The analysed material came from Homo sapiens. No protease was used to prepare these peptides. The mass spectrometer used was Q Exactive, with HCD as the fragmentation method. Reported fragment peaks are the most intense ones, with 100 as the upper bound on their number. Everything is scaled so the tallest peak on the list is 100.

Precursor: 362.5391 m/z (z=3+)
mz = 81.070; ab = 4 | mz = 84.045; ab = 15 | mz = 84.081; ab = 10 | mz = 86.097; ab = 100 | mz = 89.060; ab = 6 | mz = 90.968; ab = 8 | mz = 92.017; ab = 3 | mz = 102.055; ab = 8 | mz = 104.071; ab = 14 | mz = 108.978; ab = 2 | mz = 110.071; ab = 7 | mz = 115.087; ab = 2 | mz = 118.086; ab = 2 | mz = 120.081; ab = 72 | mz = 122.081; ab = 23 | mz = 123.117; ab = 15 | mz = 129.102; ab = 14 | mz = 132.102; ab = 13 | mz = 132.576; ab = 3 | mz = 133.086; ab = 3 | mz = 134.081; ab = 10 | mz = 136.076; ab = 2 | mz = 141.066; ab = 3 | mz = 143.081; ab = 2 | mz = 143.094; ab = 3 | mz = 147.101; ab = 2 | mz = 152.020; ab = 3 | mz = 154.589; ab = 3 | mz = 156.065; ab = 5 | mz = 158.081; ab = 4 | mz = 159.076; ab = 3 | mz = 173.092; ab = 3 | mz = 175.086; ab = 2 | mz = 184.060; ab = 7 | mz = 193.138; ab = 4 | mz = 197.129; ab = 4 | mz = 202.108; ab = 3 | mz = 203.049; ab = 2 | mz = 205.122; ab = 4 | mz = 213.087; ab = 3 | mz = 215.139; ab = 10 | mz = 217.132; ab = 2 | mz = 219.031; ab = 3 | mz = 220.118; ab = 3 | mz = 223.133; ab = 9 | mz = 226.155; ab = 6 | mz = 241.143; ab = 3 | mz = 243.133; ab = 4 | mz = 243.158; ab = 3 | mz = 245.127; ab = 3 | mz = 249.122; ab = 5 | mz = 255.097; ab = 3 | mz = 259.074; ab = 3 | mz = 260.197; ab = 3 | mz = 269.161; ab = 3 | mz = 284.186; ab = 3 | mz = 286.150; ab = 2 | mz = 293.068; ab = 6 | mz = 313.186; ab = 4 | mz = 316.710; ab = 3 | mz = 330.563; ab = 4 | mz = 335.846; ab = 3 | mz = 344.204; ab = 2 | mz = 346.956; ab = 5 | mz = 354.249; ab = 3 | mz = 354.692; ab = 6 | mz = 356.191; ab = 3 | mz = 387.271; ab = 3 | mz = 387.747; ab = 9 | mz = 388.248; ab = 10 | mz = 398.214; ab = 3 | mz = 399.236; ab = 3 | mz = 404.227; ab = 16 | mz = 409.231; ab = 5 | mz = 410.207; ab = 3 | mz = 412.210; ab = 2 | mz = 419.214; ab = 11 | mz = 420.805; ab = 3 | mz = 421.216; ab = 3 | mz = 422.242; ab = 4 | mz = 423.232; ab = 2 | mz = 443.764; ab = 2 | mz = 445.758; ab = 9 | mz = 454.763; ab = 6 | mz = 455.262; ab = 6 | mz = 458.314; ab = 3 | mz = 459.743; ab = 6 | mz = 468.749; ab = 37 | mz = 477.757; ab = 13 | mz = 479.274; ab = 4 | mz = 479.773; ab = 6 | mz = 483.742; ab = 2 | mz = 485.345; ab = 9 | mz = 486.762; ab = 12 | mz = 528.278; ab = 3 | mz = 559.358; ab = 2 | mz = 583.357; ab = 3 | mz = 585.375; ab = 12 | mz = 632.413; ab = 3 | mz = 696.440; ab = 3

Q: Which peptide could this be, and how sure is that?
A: IEM[+15.9949]IKVSHL, 99%

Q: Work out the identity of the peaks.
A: E-H2O immonium (84.045), K-NH3 immonium (84.081), L/I immonium (86.097), E immonium (102.055), H immonium (110.071), y1 (132.102), a2 (215.139), b2 (243.133), y2 (269.161), y3 (356.191), b7++ (409.231), y7++ (422.242), y8-CH4SO++ (454.763), y4 (455.262), b8-H2O++ (468.749), b8++ (477.757), y8++ (486.762), y5 (583.357), y6 (696.440)